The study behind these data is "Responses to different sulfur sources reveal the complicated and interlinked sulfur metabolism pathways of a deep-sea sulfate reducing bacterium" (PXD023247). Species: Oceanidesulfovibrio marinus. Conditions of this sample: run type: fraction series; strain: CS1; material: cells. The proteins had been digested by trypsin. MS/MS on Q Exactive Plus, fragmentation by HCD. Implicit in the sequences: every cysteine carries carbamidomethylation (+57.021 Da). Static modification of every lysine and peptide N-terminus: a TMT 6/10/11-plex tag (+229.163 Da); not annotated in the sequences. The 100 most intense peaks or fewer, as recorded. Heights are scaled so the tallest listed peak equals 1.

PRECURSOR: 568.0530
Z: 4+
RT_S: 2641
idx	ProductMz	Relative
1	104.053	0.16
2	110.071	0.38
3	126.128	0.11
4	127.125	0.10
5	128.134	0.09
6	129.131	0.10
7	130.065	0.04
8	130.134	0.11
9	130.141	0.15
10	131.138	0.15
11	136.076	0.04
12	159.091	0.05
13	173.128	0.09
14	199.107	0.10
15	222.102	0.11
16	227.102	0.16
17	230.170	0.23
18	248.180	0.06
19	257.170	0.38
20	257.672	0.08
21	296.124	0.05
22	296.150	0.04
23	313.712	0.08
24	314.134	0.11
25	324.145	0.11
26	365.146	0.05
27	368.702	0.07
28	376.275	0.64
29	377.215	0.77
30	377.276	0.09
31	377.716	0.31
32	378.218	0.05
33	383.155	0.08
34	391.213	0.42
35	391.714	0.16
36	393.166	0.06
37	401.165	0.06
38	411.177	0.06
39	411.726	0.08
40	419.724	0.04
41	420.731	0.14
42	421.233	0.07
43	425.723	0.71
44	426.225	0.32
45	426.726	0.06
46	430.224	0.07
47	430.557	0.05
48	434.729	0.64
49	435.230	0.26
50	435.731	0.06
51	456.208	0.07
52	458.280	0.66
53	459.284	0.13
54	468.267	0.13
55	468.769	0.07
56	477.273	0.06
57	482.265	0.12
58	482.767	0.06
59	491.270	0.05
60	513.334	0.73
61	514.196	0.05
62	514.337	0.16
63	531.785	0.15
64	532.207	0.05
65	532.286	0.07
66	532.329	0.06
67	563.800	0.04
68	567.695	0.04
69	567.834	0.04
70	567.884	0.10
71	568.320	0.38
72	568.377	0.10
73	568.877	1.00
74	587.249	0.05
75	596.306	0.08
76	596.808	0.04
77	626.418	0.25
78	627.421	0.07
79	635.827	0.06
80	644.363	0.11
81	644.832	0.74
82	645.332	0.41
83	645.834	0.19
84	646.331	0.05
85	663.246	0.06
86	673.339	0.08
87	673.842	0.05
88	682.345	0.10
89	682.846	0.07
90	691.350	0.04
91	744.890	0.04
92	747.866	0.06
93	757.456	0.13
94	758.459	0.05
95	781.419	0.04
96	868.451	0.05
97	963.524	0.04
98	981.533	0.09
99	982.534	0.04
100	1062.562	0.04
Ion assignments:
* 104.053 = imm M
* 110.071 = imm H
* 126.128 = tag reporter
* 127.125 = tag reporter
* 128.134 = tag reporter
* 129.131 = tag reporter
* 130.134 = tag reporter
* 130.141 = tag reporter
* 131.138 = tag reporter
* 159.091 = imm W
* 199.107 = internal PE-CO
* 227.102 = internal PE
* 230.170 = tag ion
* 257.170 = y_2++
* 257.672 = y_2++ isotope
* 296.124 = internal PES-H2O
* 296.150 = internal WH-CO
* 313.712 = y_3++
* 314.134 = internal PES
* 324.145 = internal WH
* 376.275 = y_1+
* 377.276 = y_1+ isotope
* 391.213 = b_4++
* 391.714 = b_4++ isotope
* 393.166 = internal WHS-H2O
* 401.165 = internal PESS
* 411.177 = internal WHS
* 425.723 = b_5-H2O++
* 426.225 = b_5-H2O++ isotope
* 426.726 = b_5-H2O++ 2nd isotope
* 430.224 = y_9+++
* 430.557 = y_9+++ isotope
* 434.729 = b_5++
* 435.230 = b_5++ isotope
* 435.731 = b_5++ 2nd isotope
* 458.280 = b_2+
* 459.284 = b_2+ isotope
* 482.265 = b_6-H2O++
* 482.767 = b_6-H2O++ isotope
* 491.270 = b_6++
* 513.334 = y_2+
* 514.337 = y_2+ isotope
* 531.785 = y_7++
* 532.207 = internal PESSM
* 532.286 = y_7++ isotope
* 563.800 = parent-NH3++++
* 596.306 = y_8++
* 596.808 = y_8++ isotope
* 626.418 = y_3+
* 627.421 = y_3+ isotope
* 635.827 = y_9-H2O++
* 644.363 = b_3+
* 644.832 = y_9++
* 645.332 = y_9++ isotope
* 645.834 = y_9++ 2nd isotope
* 646.331 = y_9++ 3rd isotope
* 663.246 = internal PESSMM
* 682.345 = b_10-H2O++
* 682.846 = b_10-H2O++ isotope
* 691.350 = b_10++
* 744.890 = y_11++
* 747.866 = b_11-H2O++
* 757.456 = y_4+
* 758.459 = y_4+ isotope
* 781.419 = b_4+
* 868.451 = b_5+
* 963.524 = b_6-H2O+
* 981.533 = b_6+
* 982.534 = b_6+ isotope
* 1062.562 = y_7+
Candidate: LDWHSIPESSMMLHK, firm, 99%
Modifications: only the fixed ones
Elemental formula: C96[13C]8H163N23[15N]2O27S2
Calculated monoisotopic mass: 2268.1801 Da
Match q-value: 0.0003
Source protein: Adenylosuccinate lyase (DQK91_02565, A0A6P1ZM09)
Position in protein: 323-337
Organism: Oceanidesulfovibrio marinus